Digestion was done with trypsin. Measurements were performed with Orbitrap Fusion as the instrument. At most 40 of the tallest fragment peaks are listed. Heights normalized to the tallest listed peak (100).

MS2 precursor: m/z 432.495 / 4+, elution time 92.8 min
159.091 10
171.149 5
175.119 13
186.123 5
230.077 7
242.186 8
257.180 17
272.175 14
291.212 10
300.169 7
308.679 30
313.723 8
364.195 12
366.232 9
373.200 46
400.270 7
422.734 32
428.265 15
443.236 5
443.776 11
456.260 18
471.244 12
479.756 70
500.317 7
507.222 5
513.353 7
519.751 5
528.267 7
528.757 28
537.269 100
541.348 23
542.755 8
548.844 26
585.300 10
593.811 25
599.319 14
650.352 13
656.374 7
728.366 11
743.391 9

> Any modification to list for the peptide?
No.

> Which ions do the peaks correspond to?
175.119 = y1 | 308.679 = y5^2 | 373.200 = y6^2 | 422.734 = y7^2 | 479.756 = y8^2 | 537.269 = y9^2 | 593.811 = y10^2 | 650.352 = y11^2 | 743.391 = y12^2 | 242.186 = b2 | 428.265 = b3 | 541.348 = b4 | 443.236 = y3-17 | 599.319 = y5-17 | 300.169 = y5-17^2 | 728.366 = y6-17 | 364.195 = y6-18^2 | 471.244 = y8-17^2 | 528.267 = y9-18^2 | 528.757 = y9-17^2 | 585.300 = y10-17^2 | 400.270 = a3 | 513.353 = a4 | 230.077 = int(DN) | 159.091 = imm. W

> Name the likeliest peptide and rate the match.
LKWILDNVEGVRER (prob. 99%)

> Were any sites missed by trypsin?
Yes: after K2 and R12 (2 in all).

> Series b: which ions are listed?
b2, b3 and b4.

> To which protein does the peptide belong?
Glycerol kinase (glpK, A0ABV2FY30, Enterocloster citroniae), residues 140 to 153 (not unique: other genes encoding it, 1).

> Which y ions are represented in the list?
y1, y5, y6, y7, y8, y9, y10, y11 and y12.